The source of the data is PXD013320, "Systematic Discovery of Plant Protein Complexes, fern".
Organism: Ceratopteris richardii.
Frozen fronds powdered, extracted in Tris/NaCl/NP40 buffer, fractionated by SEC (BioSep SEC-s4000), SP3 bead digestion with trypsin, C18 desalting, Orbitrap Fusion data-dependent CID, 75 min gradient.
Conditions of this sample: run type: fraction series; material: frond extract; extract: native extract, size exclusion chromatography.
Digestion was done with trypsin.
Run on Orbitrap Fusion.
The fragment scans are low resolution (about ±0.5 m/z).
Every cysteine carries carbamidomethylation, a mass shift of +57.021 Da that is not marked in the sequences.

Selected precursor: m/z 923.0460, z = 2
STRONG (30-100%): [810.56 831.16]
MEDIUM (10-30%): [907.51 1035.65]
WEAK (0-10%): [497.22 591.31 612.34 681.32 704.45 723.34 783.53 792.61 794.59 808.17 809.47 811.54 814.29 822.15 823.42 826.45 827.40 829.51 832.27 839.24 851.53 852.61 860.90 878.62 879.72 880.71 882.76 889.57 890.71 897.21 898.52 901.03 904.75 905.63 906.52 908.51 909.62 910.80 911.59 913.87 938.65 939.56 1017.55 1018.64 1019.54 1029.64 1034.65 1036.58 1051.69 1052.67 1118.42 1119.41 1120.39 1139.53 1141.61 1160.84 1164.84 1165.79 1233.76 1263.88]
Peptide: ALPGDQVLLQPTPLALAK
Match confidence: fairly high, 90%
PTMs: none; Chemical formula: C85H145N21O24; Mass error: +0.2 ppm; Intensity explained: 65%; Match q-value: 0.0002; Residues the ladder does not order: A1-L2, P3-Q6, P11-T12, P13-K18
Labelled peaks: 810.56: y8, 938.65: y9, 1051.69: y10, 1164.84: y11, 1263.88: y12, 831.16: y16^2+, 681.32: b7, 794.59: b8, 907.51: b9, 1035.65: b10, 1233.76: b12, 792.61: y8-H2O, 889.57: b9-H2O, 1017.55: b10-H2O, 1018.64: b10-NH3, 811.54: y8 isotope, 908.51: b9 isotope, 939.56: y9 isotope, 1036.58: b10 isotope, 1052.67: y10 isotope, 1165.79: y11 isotope